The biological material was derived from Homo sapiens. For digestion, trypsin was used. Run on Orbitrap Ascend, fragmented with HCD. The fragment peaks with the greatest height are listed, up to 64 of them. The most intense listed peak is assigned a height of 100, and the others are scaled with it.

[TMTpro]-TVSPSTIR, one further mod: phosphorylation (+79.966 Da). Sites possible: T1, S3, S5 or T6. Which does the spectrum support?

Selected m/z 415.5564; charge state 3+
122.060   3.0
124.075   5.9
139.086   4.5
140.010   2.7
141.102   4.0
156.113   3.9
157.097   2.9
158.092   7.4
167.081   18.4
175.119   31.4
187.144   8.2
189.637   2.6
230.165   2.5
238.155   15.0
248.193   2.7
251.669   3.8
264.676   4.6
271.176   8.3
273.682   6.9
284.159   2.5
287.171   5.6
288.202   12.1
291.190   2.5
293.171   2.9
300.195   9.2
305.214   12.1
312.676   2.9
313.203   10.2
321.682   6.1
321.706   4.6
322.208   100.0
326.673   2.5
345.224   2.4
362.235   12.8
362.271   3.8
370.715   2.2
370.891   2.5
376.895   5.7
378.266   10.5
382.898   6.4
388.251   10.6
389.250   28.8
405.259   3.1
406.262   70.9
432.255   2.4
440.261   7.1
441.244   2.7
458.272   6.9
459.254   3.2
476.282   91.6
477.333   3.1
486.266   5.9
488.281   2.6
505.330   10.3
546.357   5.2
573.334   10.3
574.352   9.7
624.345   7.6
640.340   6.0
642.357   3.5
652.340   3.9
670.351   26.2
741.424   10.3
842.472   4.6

b1 at 406.262 and b2 at 505.330 will fit S3 but will not fit T1. Supporting ion data: y5 2+ at 287.171, y4 at 476.282 and y5 at 573.334. Fit: S3, not S5. The modification must be on S3, not on T6, to fit y3 at 389.250, y4 at 476.282 and y5 at 573.334. It sits on S3: [TMTpro]-TVS[Phospho]PSTIR.

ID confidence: confident
Fragment assignments: [(175.119, "y1"), (288.202, "y2"), (389.250, "y3"), (476.282, "y4"), (573.334, "y5"), (287.171, "y5 2+"), (406.262, "b1"), (505.330, "b2"), (158.092, "y1-NH3"), (271.176, "y2-NH3"), (458.272, "y4-H2O"), (459.254, "y4-NH3"), (642.357, "y6-H3PO4"), (321.682, "y6-H3PO4 2+"), (741.424, "y7-H3PO4"), (574.352, "b3-H3PO4"), (378.266, "a1"), (477.333, "a2"), (382.898, "parent-H3PO4 3+"), (305.214, "intact tag")]